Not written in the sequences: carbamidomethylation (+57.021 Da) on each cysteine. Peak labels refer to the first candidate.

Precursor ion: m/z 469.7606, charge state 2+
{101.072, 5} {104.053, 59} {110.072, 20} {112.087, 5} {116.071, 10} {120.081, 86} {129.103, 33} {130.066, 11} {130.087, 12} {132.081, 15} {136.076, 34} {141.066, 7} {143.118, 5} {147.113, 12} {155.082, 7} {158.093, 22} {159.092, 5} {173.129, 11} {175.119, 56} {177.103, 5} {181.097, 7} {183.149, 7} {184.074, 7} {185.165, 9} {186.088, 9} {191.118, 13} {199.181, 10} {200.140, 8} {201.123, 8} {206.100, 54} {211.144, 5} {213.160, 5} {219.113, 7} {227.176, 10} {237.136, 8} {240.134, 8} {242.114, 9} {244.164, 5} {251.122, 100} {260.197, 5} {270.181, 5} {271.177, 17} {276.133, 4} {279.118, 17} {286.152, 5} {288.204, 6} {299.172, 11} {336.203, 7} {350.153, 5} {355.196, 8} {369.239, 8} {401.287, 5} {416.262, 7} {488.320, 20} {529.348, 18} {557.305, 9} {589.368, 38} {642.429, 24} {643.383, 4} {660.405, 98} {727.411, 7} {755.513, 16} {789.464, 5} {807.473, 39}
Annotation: 175.119 = y1 +R, 288.204 = y2 +L, 401.287 = y3 +I, 488.320 = y4 +S, 589.368 = y5 +T, 660.405 = y6 +A, 807.473 = y7 +F, 279.118 = b2 +MF, 350.153 = b3 +A, 158.093 = y1-NH3, 271.177 = y2-NH3, 643.383 = y6-NH3, 789.464 = y7-H2O, 251.122 = a2, 173.129 = internal SI-CO, 191.118 = internal FA-CO, 199.181 = internal IL-CO, 201.123 = internal SI, 219.113 = internal FA, 227.176 = internal IL, 104.053 = imm M, 112.087 = imm R-NH3, 120.081 = imm F
Best match: MFATSILR
How sure: very strong
Modified residues: none; Elemental formula: C42H71N11O11S; Theoretical neutral mass: 937.5055 Da; Explained intensity: 58%; Backbone bonds with an ion: 7 of 7; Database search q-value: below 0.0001; Protein's organism: Neurospora crassa; Measured neutral mass: 937.507 Da

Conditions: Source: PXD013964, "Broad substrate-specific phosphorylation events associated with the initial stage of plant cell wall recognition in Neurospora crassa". The sample was prepared from Neurospora crassa. Sample conditions: strain: FGSC 2489; genotype: wild type; medium: Vogel's salts, pre-grown on 2% sucrose; treatment: D-galacturonic acid + L-rhamnose; dose: 1 mM each; time: 2 minute. Peptides were produced with trypsin as the protease. Spectra were acquired on Q Exactive.